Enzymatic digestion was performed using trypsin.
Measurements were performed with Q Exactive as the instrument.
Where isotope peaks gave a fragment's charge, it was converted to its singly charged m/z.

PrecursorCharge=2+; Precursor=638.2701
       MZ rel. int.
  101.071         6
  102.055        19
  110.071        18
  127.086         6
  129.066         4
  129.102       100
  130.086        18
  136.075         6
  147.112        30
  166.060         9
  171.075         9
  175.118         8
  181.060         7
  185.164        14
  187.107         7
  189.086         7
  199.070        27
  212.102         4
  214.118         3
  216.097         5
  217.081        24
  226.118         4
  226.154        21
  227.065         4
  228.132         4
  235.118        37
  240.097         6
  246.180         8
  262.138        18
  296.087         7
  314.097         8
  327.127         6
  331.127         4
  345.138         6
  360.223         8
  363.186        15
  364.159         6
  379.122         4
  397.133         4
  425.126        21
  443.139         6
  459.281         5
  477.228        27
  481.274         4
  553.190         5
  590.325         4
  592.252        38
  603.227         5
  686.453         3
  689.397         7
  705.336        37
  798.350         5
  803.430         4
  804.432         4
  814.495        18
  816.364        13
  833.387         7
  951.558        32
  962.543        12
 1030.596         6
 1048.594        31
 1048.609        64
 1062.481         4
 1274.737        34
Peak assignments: [(101.07, "Q immonium"), (102.06, "E immonium"), (129.10, "y1-H2O"), (130.09, "y1-NH3"), (147.11, "y1"), (199.07, "a2"), (227.07, "b2"), (262.14, "y2"), (296.09, "b3-H2O"), (314.10, "b3"), (327.13, "int. SEQ-H2O"), (345.14, "int. SEQ"), (363.19, "y3"), (425.13, "b4-H2O"), (443.14, "b4"), (477.23, "y4"), (553.19, "b5-H2O"), (592.25, "y5"), (705.34, "y6"), (816.36, "y7-NH3"), (833.39, "y7")]
Interpretation: (pyro)-QDSEQLDNTDK - high, 99%
Mods: cyclisation to pyroglutamate on the N-terminus | Monoisotopic mass: 1274.5263 Da | Precursor error: -0.5 ppm | Explained intensity: 46% | Bond coverage: 9 of 10 | Measured neutral mass: 1274.526 Da | Order not fixed by the main ion series: Q1-D2